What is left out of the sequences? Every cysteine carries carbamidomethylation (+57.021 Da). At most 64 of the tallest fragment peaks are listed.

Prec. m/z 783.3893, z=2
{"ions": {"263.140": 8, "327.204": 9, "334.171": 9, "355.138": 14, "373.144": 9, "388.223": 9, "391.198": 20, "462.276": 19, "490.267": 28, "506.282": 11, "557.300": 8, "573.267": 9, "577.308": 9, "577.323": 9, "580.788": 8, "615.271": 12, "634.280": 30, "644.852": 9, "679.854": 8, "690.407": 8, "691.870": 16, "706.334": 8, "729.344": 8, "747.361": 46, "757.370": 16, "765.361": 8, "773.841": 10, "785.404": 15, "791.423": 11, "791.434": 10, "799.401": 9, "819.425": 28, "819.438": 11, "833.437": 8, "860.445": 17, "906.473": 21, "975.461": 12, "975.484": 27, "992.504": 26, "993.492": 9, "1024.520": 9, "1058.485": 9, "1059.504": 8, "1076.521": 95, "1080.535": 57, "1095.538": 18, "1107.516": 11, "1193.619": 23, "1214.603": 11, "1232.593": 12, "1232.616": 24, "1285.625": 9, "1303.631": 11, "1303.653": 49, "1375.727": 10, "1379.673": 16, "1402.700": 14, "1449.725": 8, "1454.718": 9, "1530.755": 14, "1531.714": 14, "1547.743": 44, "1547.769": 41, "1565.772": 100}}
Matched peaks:
mz,ion
634.280,y6
747.361,y7 +I
860.445,y8 +I
975.484,y9 +D
1076.521,y10 +T
1232.616,y12 +GV
1303.653,y13 +A
1402.700,y14 +V
263.140,b2 +YV
334.171,b3 +A
391.198,b4 +G
490.267,b5 +V
706.334,b7 +TD
819.425,b8 +I
644.852,b12(2+)
1375.727,b13 +S
729.344,y7-H2O
1059.504,y10-NH3
1214.603,y12-H2O
1285.625,y13-H2O
679.854,b13-NH3(2+)
791.434,a8
1565.772,precursor
327.204,int VAGV
373.144,int NNSG
Hits:
#1 YVAGVTDIIKNNSGD: secure, 99%
PTMs: none | Cleavages seen: 11 of 14 | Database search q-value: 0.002 | Neutral mass: 1564.764 Da | Residues the ladder does not order: K10-N12, G14-D15

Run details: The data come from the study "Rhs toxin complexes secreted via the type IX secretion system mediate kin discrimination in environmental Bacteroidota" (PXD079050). The sample was sourced from Chryseobacterium nematophagum. Experimental condition: material: culture supernatant (secreted proteins); genotype: wild type; time: overnight culture; extract: TCA precipitation. Protease: trypsin. The spectra were recorded on timsTOF HT.